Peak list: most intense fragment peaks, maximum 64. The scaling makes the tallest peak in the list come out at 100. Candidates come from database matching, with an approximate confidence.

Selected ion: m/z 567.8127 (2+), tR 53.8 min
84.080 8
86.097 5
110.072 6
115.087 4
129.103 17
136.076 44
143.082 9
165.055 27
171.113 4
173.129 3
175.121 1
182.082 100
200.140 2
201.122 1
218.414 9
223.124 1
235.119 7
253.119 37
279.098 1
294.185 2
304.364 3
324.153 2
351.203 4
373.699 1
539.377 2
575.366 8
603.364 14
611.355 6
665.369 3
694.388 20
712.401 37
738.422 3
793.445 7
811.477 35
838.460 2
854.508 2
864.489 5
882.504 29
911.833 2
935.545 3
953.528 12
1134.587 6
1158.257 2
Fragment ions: 182.08 is y1, 253.12 is y2, 324.15 is y3, 611.36 is b6, 712.40 is b7, 811.48 is b8, 882.50 is b9, 953.53 is b10, 694.39 is b7-H2O, 793.45 is b8-H2O, 864.49 is b9-H2O, 935.55 is b10-H2O, 854.51 is a9, 115.09 is int. AA-CO, 143.08 is int. AA, 171.11 is int. VA, 173.13 is int. TV-CO, 201.12 is int. TV, 84.08 is K-NH3 immonium, 86.10 is L/I immonium, 136.08 is Y immonium
Peptide candidates:
1. KSQGPLTVAAY (confident)
Modified residues: none
Molecular formula: C51H83N13O16
Monoisotopic mass: 1133.6081 Da
Mass error: +2.4 ppm
Explained intensity: 75%
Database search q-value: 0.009
Protein: GPI ethanolamine phosphate transferase 3, catalytic subunit (PIGO, Q8TEQ8)
Location: 816-826
Stretches of unproven order: K1-L6

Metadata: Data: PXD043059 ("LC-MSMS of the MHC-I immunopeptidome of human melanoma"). Sample origin: Homo sapiens. The sample: extract: MHC class I immunoprecipitated peptides. Proteolytic digestion was not part of the sample preparation. The experiment used orbitrap as its mass spectrometer.